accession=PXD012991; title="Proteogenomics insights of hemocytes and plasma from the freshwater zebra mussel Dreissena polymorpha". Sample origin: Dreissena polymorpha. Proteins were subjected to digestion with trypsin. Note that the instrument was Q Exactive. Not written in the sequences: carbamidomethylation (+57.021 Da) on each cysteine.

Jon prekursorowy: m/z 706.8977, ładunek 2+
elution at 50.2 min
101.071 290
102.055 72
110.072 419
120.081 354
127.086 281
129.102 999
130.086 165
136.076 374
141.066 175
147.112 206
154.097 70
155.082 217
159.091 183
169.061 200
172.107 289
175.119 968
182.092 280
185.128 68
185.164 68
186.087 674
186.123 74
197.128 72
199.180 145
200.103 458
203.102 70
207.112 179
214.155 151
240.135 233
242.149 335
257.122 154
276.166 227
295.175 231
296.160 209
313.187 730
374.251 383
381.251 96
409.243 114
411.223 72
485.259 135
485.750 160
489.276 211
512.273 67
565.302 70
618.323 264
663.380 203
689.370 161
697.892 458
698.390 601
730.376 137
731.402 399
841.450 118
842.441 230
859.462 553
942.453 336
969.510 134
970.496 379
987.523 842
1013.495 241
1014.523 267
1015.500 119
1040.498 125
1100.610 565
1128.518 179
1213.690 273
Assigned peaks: 101.071 -> a1, 102.055 -> imm. E, 172.107 -> a2, 175.119 -> y1, 182.092 -> b2-H2O, 185.128 -> AL internal, 200.103 -> b2, 214.155 -> LQ-CO internal, 242.149 -> LQ internal, 257.122 -> QQ internal, 295.175 -> b3-H2O, 296.160 -> b3-NH3, 313.187 -> b3, 374.251 -> y3, 409.243 -> b4-NH3, 485.259 -> y8-H2O²⁺, 485.750 -> y8-NH3²⁺, 489.276 -> y4, 618.323 -> y5, 697.892 -> parent-H2O²⁺, 698.390 -> parent-NH3²⁺, 731.402 -> y6, 841.450 -> y7-H2O, 842.441 -> y7-NH3, 859.462 -> y7, 969.510 -> y8-H2O, 970.496 -> y8-NH3, 987.523 -> y8, 1100.610 -> y9, 1213.690 -> y10
Proposed peptide: QALLQQLEDAKR
Certainty: very high
Modifications: none
Elemental formula: C60H105N19O20
Calculated mass: 1411.7783 Da
Share of listed intensity explained: 57%
Backbone bonds with an ion: 9 of 11
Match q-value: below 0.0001
Likely also present: ANVDAPDFATTYK, charge 2, m/z 706.84; its peaks: 147.112 -> y1, 186.087 -> b2, 411.223 -> y3, 512.273 -> y4, 730.376 -> y6, 942.453 -> y8, 1013.495 -> y9, 1128.518 -> y10